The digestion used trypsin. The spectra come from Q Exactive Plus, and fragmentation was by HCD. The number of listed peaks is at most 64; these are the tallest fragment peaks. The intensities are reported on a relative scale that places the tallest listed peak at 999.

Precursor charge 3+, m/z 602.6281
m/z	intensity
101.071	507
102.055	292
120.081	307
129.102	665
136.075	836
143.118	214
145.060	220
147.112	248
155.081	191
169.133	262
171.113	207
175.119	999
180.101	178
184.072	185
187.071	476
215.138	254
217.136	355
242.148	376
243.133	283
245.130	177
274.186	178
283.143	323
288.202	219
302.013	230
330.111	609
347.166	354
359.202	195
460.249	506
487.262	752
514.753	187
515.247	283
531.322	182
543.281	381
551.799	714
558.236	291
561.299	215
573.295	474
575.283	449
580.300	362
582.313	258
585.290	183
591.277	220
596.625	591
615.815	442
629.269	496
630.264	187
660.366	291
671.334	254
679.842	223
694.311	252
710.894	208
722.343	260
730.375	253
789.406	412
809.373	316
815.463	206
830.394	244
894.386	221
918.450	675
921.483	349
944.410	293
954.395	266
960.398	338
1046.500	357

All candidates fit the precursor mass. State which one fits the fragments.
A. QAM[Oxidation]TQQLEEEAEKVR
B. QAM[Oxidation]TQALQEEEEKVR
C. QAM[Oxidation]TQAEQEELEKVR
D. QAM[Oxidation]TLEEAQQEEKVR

Option B.

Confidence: 99%
Interpreted peaks: a1 at 101.071; imm E at 102.055; y1 at 175.119; y2 at 274.186; b3-17 at 330.111; y8-18(2+) at 514.753; y8-17(2+) at 515.247; y4 at 531.322; b5-18 at 558.236; y9(2+) at 580.300; precursor-18(3+) at 596.625; y10(2+) at 615.815; b6-18 at 629.269; y5 at 660.366; y11-17(2+) at 671.334; y11(2+) at 679.842; y12(2+) at 730.375; y6 at 789.406; y14-18(2+) at 830.394; y7 at 918.450; y8 at 1046.500